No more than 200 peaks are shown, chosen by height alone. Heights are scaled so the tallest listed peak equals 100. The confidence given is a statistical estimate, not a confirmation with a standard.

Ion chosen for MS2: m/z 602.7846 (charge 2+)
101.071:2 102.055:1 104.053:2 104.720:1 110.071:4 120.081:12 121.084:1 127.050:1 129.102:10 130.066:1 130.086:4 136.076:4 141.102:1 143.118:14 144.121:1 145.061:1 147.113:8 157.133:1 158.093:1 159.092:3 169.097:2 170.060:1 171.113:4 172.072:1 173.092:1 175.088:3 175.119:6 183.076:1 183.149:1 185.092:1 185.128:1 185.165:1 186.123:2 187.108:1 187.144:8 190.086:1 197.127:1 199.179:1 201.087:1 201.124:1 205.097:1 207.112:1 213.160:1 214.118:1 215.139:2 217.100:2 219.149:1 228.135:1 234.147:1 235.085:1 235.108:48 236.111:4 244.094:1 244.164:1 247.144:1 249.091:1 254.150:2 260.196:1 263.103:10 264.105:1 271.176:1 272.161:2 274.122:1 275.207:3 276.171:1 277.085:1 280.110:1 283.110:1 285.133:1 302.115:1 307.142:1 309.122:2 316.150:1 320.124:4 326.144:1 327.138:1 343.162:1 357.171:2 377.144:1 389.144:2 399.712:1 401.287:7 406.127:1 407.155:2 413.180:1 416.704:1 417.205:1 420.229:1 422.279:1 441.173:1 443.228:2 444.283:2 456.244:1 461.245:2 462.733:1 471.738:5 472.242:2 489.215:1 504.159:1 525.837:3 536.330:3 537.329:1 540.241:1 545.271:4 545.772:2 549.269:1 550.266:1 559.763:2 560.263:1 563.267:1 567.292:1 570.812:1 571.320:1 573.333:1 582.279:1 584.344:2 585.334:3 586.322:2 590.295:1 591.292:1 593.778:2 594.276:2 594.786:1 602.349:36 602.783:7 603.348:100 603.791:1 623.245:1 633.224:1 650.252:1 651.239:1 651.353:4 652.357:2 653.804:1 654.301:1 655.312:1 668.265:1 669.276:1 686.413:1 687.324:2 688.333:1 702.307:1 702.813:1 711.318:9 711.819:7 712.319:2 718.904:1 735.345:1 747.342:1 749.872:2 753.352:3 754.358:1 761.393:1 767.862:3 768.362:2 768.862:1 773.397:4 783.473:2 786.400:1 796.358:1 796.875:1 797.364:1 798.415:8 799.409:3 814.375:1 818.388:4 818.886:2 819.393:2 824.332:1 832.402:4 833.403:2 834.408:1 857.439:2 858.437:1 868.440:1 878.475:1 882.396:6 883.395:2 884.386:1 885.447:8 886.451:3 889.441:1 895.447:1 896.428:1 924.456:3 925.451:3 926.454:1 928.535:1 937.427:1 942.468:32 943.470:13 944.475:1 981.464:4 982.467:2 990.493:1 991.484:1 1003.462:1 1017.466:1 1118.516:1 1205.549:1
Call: DFGSFDNFKK (prob. 0.99)
Mods: none
Elemental formula: C56H77N13O17
Calculated mass: 1203.5560 Da
Precursor mass error: -1.2 ppm
Intensity explained: 34%
Measured neutral mass: 1203.555 Da
Order taken from the database: F5-N7
What each peak is: y1 at 147.11, y2 at 275.21, y3 at 422.28, y6 at 798.42, y6^2+ at 399.71, y7 at 885.45, y7^2+ at 443.23, y8 at 942.47, y8^2+ at 471.74, y9^2+ at 545.27, b2 at 263.10, b3 at 320.12, b4 at 407.16, y1-H2O at 129.10, y1-NH3 at 130.09, y8-H2O at 924.46, y8-H2O^2+ at 462.73, b3-H2O at 302.12, b4-H2O at 389.14, b6-H2O at 651.24, a2 at 235.11, precursor-H2O^2+ at 593.78, precursor-NH3^2+ at 594.28, precursor^2+ at 602.78, internal GS-H2O at 127.05, internal GS at 145.06, internal FG at 205.10, internal FK at 276.17, internal FDN at 377.14, imm F at 120.08, imm F M+1 at 121.08, a2 M+1 at 236.11, b2 M+1 at 264.11, y8^2+ M+1 at 472.24, y9^2+ M+1 at 545.77, y7 M+1 at 886.45, y8 M+1 at 943.47, y8 M+2 at 944.48
Probably mixed in: EAGNPWELC(cam)K, 2+, precursor 602.28. Ions: b2 at 201.09, y2 at 307.14, y3 at 420.23, y4 at 549.27, y5 at 735.35, y6 at 832.40, y8 at 1003.46

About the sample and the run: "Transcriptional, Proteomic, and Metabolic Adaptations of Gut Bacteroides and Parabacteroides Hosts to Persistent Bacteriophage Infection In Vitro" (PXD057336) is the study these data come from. Proteins were proteolysed with trypsin. Spectra were acquired by HCD fragmentation; the instrument was Orbitrap Exploris 480.